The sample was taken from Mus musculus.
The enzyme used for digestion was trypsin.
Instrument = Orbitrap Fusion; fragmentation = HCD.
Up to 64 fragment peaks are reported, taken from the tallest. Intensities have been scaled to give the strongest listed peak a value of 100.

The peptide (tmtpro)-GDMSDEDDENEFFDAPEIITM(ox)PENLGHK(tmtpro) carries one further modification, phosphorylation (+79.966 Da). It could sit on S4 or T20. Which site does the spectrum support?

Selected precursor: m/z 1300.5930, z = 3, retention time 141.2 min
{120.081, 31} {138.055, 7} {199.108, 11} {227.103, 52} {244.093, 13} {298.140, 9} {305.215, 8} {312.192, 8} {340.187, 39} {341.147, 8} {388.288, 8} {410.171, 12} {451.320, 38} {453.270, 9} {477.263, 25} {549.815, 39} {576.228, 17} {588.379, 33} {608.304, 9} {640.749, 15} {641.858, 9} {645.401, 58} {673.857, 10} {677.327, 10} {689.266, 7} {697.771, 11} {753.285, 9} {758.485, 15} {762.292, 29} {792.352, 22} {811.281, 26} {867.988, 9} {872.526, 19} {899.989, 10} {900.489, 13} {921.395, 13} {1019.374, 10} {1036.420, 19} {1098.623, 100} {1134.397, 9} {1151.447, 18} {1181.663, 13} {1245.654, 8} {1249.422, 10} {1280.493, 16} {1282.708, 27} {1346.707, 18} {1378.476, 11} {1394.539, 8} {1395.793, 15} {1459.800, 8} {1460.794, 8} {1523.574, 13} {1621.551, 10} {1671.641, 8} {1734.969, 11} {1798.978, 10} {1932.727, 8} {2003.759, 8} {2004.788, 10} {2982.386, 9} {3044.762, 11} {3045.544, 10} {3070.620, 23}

Placement on S4 fits b6 at 1019.374, y9 at 1346.707 and b9 at 1378.476; placement on T20 does not. site: S4 | peptide: (tmtpro)-GDMS(ph)DEDDENEFFDAPEIITM(ox)PENLGHK(tmtpro).

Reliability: 0.90
Fragment annotation: 1098.623 = y7 | 645.401 = y3 | 227.103 = internal PE | 340.187 = internal PEI | 549.815 = y7^2+ | 451.320 = y1 | 588.379 = y2 | 120.081 = imm. F | 1282.708 = y9-64 | 477.263 = b2 | 792.352 = b5-98 | 872.526 = y5 | 1036.420 = b7-98 | 1151.447 = b8-98 | 1346.707 = y9 | 1280.493 = b9-98 | 758.485 = y4 | 1395.793 = y10-64 | 900.489 = y13^2+ isotope | 921.395 = b6-98 | 244.093 = internal EN | 1181.663 = y8-64 | 1523.574 = b11-98 | 410.171 = internal FFD | 1734.969 = y13-64 | 199.108 = internal PE-28 | 1378.476 = b9 | 1019.374 = b6 | 677.327 = b4-98 | 1621.551 = b11 | 899.989 = y13^2+ | 673.857 = y9^2+ | 1249.422 = b8 | 1798.978 = y13 | 608.304 = b3 | 867.988 = y13-64^2+ | 453.270 = internal PEII | 641.858 = y9-64^2+ | 1134.397 = b7 | 298.140 = internal APE | 1460.794 = y10 isotope | 341.147 = internal PEN | 1394.539 = b10-98 | 1245.654 = y8 | 1459.800 = y10 | 305.215 = tag ion | 1932.727 = b14-98